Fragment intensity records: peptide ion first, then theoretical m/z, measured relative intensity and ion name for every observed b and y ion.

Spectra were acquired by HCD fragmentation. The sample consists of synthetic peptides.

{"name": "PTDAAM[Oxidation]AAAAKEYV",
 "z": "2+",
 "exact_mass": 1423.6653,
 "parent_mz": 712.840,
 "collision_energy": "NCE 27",
 "mz_values": [118.086, 199.108, 281.150, 314.135, 385.172, 410.192, 456.209, 485.239, 508.247, 538.287, 572.769, 603.244, 609.324, 613.790, 654.300, 664.314, 674.281, 680.361, 745.319, 751.398, 816.356, 822.436, 887.393, 969.471, 1015.488, 1040.508, 1111.545, 1144.530, 1226.572, 1307.594, 1327.620],
 "intensity_values": [8, 30, 39, 36, 38, 8, 29, 1, 4, 31, 100, 22, 28, 1, 83, 3, 23, 28, 30, 25, 27, 24, 31, 25, 10, 21, 10, 22, 20, 2, 9],
 "ion": ["y1", "b2", "y2", "b3", "b4", "y3", "b5", "y9(2+)", "b11(2+)", "y4", "b12(2+)", "b6", "y5", "y12(2+)", "b13(2+)", "y13(2+)", "b7", "y6", "b8", "y7", "b9", "y8", "b10", "y9", "b11", "y10", "y11", "b12", "y12", "b13", "y13"]}

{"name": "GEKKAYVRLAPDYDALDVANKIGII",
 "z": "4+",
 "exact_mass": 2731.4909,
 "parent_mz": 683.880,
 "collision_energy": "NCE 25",
 "mz_values": [132.102, 245.186, 414.271, 536.279, 543.386, 558.830, 559.958, 597.653, 635.995, 657.429, 664.870, 669.018, 677.362, 728.466, 746.401, 773.409, 803.915, 811.104, 827.535, 830.111, 839.433, 867.806, 895.975, 942.562, 953.489, 1003.023, 1038.542, 1055.646, 1095.563, 1116.652, 1244.663],
 "intensity_values": [34, 6, 5, 16, 5, 9, 12, 5, 25, 29, 10, 5, 6, 48, 9, 5, 50, 12, 12, 84, 100, 28, 20, 19, 100, 21, 17, 3, 15, 3, 4],
 "ion": ["y1", "y2", "y8(2+)", "b14(3+)", "y5", "b10(2+)", "b15(3+)", "b16(3+)", "b17(3+)", "y6", "b12(2+)", "b18(3+)", "b6", "y7", "b13(2+)", "b21(3+)", "b14(2+)", "b22(3+)", "y8", "b23(3+)", "b15(2+)", "b24(3+)", "b16(2+)", "y9", "b17(2+)", "b18(2+)", "b19(2+)", "y10", "b20(2+)", "b10", "b23(2+)"]}

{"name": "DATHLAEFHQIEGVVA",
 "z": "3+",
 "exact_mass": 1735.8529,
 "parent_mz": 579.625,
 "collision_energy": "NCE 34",
 "mz_values": [187.071, 189.123, 288.119, 425.178, 511.738, 538.262, 575.767, 609.299, 632.309, 696.831, 725.341, 738.342, 774.876, 811.420, 824.410, 885.410, 1022.469, 1150.528],
 "intensity_values": [6, 43, 2, 17, 18, 17, 100, 8, 31, 22, 78, 7, 7, 1, 1, 6, 6, 2],
 "ion": ["b2", "y2", "b3", "b4", "b9(2+)", "b5", "b10(2+)", "b6", "b11(2+)", "b12(2+)", "b13(2+)", "b7", "b14(2+)", "y15(2+)", "b15(2+)", "b8", "b9", "b10"]}

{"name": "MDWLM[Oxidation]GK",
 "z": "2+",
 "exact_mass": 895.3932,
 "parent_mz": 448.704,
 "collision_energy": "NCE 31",
 "mz_values": [147.113, 204.134, 247.075, 351.170, 464.254, 650.333, 765.360],
 "intensity_values": [92, 100, 34, 37, 33, 23, 42],
 "ion": ["y1", "y2", "b2", "y3", "y4", "y5", "y6"]}

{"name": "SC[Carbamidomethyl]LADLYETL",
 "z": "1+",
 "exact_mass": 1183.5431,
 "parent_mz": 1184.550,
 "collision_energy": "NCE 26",
 "mz_values": [233.150, 248.070, 361.154, 362.192, 432.191, 525.255, 547.218, 638.340, 660.302, 753.367, 823.365, 824.404, 937.488, 952.408, 1053.456],
 "intensity_values": [5, 18, 33, 5, 20, 6, 76, 6, 100, 4, 73, 4, 4, 58, 35],
 "ion": ["y2", "b2", "b3", "y3", "b4", "y4", "b5", "y5", "b6", "y6", "b7", "y7", "y8", "b8", "b9"]}

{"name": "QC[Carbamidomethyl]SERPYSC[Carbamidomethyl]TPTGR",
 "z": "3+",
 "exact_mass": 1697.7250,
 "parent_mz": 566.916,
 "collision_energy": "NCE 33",
 "mz_values": [175.119, 215.624, 266.148, 289.096, 333.188, 430.241, 519.737, 531.289, 597.788, 662.309, 691.319, 705.825, 778.351, 785.840, 941.415, 1038.467],
 "intensity_values": [13, 19, 3, 9, 11, 100, 6, 25, 16, 19, 15, 92, 15, 40, 3, 8],
 "ion": ["y1", "y4(2+)", "y5(2+)", "b2", "y3", "y4", "y9(2+)", "y5", "y10(2+)", "y11(2+)", "y6", "y12(2+)", "y7", "y13(2+)", "y8", "y9"]}

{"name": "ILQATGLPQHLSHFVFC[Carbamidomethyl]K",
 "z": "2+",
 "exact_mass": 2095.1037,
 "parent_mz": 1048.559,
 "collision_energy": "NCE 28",
 "mz_values": [307.143, 355.234, 426.271, 454.212, 553.280, 584.340, 697.424, 700.349, 700.351, 772.423, 785.403, 821.957, 835.927, 837.408, 871.446, 895.491, 924.440, 935.475, 975.506, 992.017, 1037.524, 1059.595, 1174.583, 1399.694, 1569.799, 1642.906],
 "intensity_values": [25, 19, 7, 38, 16, 25, 20, 32, 32, 6, 5, 6, 13, 7, 8, 18, 16, 26, 11, 16, 6, 5, 5, 100, 8, 15],
 "ion": ["y2", "b3", "b4", "y3", "y4", "b6", "b7", "y5", "y11(2+)", "b14(2+)", "y13(2+)", "b15(2+)", "y14(2+)", "y6", "y15(2+)", "b16(2+)", "y7", "y16(2+)", "b17(2+)", "y17(2+)", "y8", "b10", "y9", "y11", "y13", "b15"]}

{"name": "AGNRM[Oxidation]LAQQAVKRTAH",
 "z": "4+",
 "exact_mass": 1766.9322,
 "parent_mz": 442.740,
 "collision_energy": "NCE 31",
 "mz_values": [129.066, 156.077, 328.162, 330.168, 356.217, 365.687, 391.735, 399.210, 429.716, 455.764, 484.263, 493.745, 509.284, 519.794, 538.295, 546.245, 547.298, 555.312, 566.306, 611.854, 612.358, 659.329, 711.426, 730.366, 782.463, 910.522],
 "intensity_values": [14, 100, 7, 16, 11, 9, 19, 9, 5, 27, 8, 9, 12, 38, 9, 9, 34, 47, 84, 9, 24, 15, 20, 13, 17, 10],
 "ion": ["b2", "y1", "y3", "b6(2+)", "y6(2+)", "b7(2+)", "y7(2+)", "b4", "b8(2+)", "y8(2+)", "y4", "b9(2+)", "y13(3+)", "y9(2+)", "b15(3+)", "b5", "y14(3+)", "y10(2+)", "y15(3+)", "y11(2+)", "y5", "b6", "y6", "b7", "y7", "y8"]}

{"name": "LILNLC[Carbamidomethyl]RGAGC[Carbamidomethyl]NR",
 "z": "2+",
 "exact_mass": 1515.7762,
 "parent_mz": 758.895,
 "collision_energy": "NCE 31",
 "mz_values": [175.119, 227.175, 289.162, 340.259, 449.193, 454.302, 475.706, 506.214, 532.248, 567.386, 577.251, 589.269, 634.273, 645.811, 883.518, 1011.577, 1342.672],
 "intensity_values": [82, 100, 13, 19, 8, 25, 9, 26, 18, 17, 14, 8, 73, 35, 19, 16, 32],
 "ion": ["y1", "b2", "y2", "b3", "y3", "b4", "y8(2+)", "y4", "y9(2+)", "b5", "y5", "y10(2+)", "y6", "y11(2+)", "b7", "b9", "b12"]}

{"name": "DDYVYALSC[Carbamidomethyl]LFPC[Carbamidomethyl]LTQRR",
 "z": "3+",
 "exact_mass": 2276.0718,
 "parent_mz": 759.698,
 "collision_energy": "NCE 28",
 "mz_values": [175.119, 231.061, 394.124, 465.751, 493.193, 539.285, 595.827, 656.256, 675.842, 719.358, 727.293, 775.900, 811.419, 892.950, 942.485, 1024.016],
 "intensity_values": [1, 4, 24, 3, 7, 1, 2, 2, 4, 17, 2, 20, 30, 100, 25, 4],
 "ion": ["y1", "b2", "b3", "y7(2+)", "b4", "y8(2+)", "y9(2+)", "b5", "y10(2+)", "y11(2+)", "b6", "y12(2+)", "y13(2+)", "y14(2+)", "y15(2+)", "y16(2+)"]}

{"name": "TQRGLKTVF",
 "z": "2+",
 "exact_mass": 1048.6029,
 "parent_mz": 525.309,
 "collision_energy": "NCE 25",
 "mz_values": [166.086, 230.114, 265.155, 342.711, 366.202, 386.215, 393.235, 442.769, 474.785, 494.297, 556.320, 684.415, 785.463, 820.504, 884.531],
 "intensity_values": [15, 2, 13, 7, 3, 2, 24, 100, 3, 5, 14, 41, 15, 3, 4],
 "ion": ["y1", "b2", "y2", "b6(2+)", "y3", "b3", "b7(2+)", "b8(2+)", "y8(2+)", "y4", "b5", "b6", "b7", "y7", "b8"]}